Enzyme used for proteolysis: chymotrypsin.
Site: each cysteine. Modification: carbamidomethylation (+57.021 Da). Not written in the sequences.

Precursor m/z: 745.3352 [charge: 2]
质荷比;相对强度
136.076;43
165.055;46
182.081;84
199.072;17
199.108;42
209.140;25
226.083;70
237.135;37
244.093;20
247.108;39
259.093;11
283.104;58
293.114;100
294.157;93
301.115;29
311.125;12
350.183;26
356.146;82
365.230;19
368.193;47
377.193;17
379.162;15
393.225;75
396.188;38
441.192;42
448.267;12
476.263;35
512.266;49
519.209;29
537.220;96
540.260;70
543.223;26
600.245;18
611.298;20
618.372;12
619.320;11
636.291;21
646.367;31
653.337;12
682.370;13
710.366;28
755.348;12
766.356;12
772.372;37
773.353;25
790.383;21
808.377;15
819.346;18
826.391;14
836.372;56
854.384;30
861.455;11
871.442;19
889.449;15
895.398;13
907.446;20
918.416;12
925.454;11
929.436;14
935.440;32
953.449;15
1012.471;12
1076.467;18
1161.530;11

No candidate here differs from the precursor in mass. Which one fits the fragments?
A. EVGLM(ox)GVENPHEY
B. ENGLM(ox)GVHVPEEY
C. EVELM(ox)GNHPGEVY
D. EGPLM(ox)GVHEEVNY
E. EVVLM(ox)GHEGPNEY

Option B.

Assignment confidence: 0.99
What each peak is: y1 +Y (182.081) | y2 +E (311.125) | y4 +PE (537.220) | y5 +V (636.291) | y6 +H (773.353) | y8 +GV (929.436) | y9 +M(ox) (1076.467) | b2 +EN (244.093) | b3 +G (301.115) | b8 (854.384) | b9 +V (953.449) | y2-H2O (293.114) | y4-H2O (519.209) | y9-CH4SO (1012.471) | b2-H2O (226.083) | b3-H2O (283.104) | b4-H2O (396.188) | b5-H2O (543.223) | b6-H2O (600.245) | b8-CH4SO (790.383) | b8-H2O (836.372) | b9-CH4SO (889.449) | b9-H2O (935.440) | b11-H2O (1161.530) | a8 (826.391) | a9 (925.454) | internal-VH-CO (209.140) | internal-VH (237.135) | internal-EE (259.093) | internal-GVH (294.157) | internal-PEE (356.146) | internal-GVHV (393.225) | internal-M(ox)GVH (441.192) | imm(Y) (136.076)